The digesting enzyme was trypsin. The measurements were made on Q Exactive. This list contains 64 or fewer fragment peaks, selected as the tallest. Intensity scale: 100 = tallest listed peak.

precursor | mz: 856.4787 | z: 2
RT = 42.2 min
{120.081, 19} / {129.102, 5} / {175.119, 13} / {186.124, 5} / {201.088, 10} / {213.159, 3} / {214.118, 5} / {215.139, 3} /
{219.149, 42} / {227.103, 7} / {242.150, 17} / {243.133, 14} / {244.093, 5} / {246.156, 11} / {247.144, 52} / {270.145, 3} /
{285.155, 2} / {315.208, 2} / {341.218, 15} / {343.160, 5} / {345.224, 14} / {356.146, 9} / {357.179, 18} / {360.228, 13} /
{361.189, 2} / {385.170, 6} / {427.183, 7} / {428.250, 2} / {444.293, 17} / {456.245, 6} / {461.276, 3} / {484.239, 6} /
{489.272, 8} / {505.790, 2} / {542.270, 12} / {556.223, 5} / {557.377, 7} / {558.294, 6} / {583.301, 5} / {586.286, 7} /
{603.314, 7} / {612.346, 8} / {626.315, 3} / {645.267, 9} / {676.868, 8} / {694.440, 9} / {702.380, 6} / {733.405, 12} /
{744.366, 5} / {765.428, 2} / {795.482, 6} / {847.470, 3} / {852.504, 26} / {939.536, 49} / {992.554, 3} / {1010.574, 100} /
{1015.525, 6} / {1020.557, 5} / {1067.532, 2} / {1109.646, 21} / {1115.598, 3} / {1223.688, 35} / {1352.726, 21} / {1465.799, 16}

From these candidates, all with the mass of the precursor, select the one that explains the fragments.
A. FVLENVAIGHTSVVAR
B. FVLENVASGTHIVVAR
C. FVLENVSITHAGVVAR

Best fit: B
Series b and y, matched ions: 19 for A, 23 for B and 18 for C.

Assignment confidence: high, 99%
Peak labels: y1 at 175.119; y2 at 246.156; y3 at 345.224; y4 at 444.293; y5 at 557.377; y6 at 694.440; y7 at 795.482; y8 at 852.504; y9 at 939.536; y10 at 1010.574; y10++ at 505.790; y11 at 1109.646; y12 at 1223.688; y12++ at 612.346; y13 at 1352.726; y13++ at 676.868; y14 at 1465.799; y14++ at 733.405; b2 at 247.144; b3 at 360.228; b4 at 489.272; b5 at 603.314; b6 at 702.380; y10-H2O at 992.554; b5-NH3 at 586.286; b12-NH3++ at 626.315; a2 at 219.149; a4 at 461.276; p-H2O++ at 847.470; int NV-CO at 186.124; int VL at 213.159; int NV at 214.118; int LE-CO at 215.139; int LE at 243.133; int EN at 244.093; int NVA at 285.155; int ENV at 343.160; int LEN at 357.179; int VLEN at 456.245; imm(F) at 120.081